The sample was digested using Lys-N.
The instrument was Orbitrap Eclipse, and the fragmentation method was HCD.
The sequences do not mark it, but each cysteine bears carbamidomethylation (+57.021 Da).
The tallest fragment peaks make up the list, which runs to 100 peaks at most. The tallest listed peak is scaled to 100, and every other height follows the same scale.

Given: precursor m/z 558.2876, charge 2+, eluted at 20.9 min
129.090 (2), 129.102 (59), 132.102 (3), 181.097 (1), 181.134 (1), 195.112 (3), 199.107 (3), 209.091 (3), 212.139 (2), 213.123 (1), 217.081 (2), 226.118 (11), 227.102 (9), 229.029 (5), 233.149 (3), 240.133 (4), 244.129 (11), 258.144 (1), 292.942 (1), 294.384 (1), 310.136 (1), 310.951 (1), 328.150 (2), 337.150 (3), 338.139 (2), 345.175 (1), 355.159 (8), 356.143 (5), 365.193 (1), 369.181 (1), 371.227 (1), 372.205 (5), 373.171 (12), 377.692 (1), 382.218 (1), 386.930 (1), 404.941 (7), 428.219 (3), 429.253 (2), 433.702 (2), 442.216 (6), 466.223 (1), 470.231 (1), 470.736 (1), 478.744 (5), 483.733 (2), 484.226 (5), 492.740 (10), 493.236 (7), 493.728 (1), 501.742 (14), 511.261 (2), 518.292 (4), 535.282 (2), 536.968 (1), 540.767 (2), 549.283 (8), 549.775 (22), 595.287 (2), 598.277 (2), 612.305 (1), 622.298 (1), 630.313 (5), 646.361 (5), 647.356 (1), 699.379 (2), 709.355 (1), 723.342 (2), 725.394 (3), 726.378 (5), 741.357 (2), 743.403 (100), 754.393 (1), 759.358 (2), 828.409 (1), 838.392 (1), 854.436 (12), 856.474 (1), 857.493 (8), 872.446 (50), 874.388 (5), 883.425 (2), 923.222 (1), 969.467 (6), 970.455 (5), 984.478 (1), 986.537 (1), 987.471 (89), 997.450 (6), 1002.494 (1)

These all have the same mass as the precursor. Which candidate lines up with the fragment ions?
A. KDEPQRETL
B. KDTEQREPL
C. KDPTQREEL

Option: A; peptide: KDEPQRETL. A count of matched b and y ions gives 15 for A, 7 for B and 8 for C.

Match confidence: confident, 99%
Fragment matches:
y1	132.102
b2-18	226.118
b2-17	227.102
y2	233.149
b2	244.129
a3	345.175
b3-18	355.159
b3-17	356.143
b6-17^2	369.181
y6^2	372.205
b3	373.171
b6^2	377.692
internal PQR	382.218
b7-17^2	433.702
b7^2	442.216
b8-18^2	483.733
b8-17^2	484.226
b8^2	492.740
internal EPQR	511.261
y4	518.292
parent-18^2	549.283
parent-17^2	549.775
b5	598.277
internal PQRET	612.305
y6-18	725.394
y6-17	726.378
y6	743.403
y7-18	854.436
y7	872.446
b7	883.425
y8-18	969.467
b8	984.478
y8	987.471